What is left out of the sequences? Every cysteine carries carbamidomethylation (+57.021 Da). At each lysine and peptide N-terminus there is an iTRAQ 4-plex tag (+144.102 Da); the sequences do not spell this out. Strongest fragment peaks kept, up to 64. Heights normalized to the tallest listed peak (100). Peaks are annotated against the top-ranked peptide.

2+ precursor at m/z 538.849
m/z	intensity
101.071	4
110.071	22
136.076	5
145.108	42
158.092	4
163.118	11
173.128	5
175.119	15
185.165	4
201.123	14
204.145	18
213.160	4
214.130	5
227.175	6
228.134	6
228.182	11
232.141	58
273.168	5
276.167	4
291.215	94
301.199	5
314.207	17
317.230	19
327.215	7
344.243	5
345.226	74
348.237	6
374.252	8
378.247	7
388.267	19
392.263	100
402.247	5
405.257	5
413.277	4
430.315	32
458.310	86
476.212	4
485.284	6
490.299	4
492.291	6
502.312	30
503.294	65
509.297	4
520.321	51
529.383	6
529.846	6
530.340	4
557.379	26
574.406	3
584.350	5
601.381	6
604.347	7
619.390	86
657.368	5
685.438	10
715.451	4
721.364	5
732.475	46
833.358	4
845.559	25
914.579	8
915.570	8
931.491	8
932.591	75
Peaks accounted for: 291.215 (y1 +K), 392.263 (y2 +T), 520.321 (y3 +Q), 619.390 (y4 +V), 732.475 (y5 +L), 845.559 (y6 +L), 232.141 (b1 +S), 345.226 (b2 +L), 458.310 (b3 +L), 557.379 (b4 +V), 685.438 (b5 +Q), 374.252 (y2-H2O), 502.312 (y3-H2O), 503.294 (y3-NH3), 601.381 (y4-H2O), 715.451 (y5-NH3), 327.215 (b2-H2O), 204.145 (a1), 317.230 (a2), 430.315 (a3), 529.383 (a4), 529.846 (precursor-H2O^2+), 530.340 (precursor-NH3^2+), 185.165 (int(LV-CO)), 213.160 (int(LV)), 227.175 (int(LL)), 228.134 (int(VQ)), 101.071 (imm Q), 145.108 (tag ion)
Suggested sequence: SLLVQTK
Probability correct: 0.99
Modified residues: only the fixed ones | Chemical formula: C43[13C]6H89N11[15N]2O13 | Share of listed intensity explained: 74% | Cleavages seen: 6 of 6 | Neutral mass: 1075.683 Da | Order taken from the database: none

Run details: The sample analysed here came from Mus musculus. The sample: material: sperm; itraq mix: Cmtm4 knockout and wild type. The digesting enzyme was trypsin. Spectra were acquired on Q Exactive.